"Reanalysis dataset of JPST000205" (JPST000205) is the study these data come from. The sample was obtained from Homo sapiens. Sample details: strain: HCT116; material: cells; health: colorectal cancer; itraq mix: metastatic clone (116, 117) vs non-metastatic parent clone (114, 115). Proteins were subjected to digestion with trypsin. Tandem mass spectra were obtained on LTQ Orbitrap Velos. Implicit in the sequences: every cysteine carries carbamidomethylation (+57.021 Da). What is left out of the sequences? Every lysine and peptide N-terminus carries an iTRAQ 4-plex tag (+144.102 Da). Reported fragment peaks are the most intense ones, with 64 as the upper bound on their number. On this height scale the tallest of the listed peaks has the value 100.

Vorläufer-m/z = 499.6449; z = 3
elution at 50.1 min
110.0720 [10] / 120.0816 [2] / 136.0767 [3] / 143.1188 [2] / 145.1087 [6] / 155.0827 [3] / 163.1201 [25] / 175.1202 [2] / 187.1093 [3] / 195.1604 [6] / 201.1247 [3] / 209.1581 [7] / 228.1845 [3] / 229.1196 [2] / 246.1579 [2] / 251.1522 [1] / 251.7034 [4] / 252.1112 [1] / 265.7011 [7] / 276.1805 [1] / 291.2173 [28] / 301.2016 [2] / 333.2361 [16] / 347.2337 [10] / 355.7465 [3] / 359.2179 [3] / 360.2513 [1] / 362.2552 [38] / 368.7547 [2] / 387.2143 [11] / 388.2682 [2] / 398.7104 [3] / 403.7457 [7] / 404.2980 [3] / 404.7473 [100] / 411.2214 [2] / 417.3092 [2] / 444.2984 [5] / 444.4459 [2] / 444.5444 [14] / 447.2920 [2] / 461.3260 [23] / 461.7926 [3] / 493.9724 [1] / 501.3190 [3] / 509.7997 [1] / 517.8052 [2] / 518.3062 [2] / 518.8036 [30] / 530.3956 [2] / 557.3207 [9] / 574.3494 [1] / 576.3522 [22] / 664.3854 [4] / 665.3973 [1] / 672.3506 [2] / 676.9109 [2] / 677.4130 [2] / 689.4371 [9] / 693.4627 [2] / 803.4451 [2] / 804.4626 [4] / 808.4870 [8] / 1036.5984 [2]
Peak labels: 291.2173 y1; 362.2552 y2; 461.3260 y3; 576.3522 y4; 689.4371 y5; 804.4626 y6; 417.3092 b1; 209.1581 b1²⁺; 530.3956 b2; 265.7011 b2²⁺; 693.4627 b3; 347.2337 b3²⁺; 808.4870 b4; 404.7473 b4²⁺; 1036.5984 b6; 518.8036 b6²⁺; 444.2984 y3-NH3; 509.7997 b6-H2O²⁺; 493.9724 precursor-NH3³⁺; 201.1247 internal DI-CO; 229.1196 internal DI; 136.0767 imm(Y); 145.1087 cleaved tag
Candidates, best first:
1. KLYDIDVAK	90%
Modified residues: only the fixed ones | Chemical formula: C61[13C]9H117N14[15N]3O18 | Calculated mass: 1495.8975 Da | Error: +10.2 ppm | Matched intensity: 65% | Precursor neutral mass: 1495.913 Da | Order taken from the database: none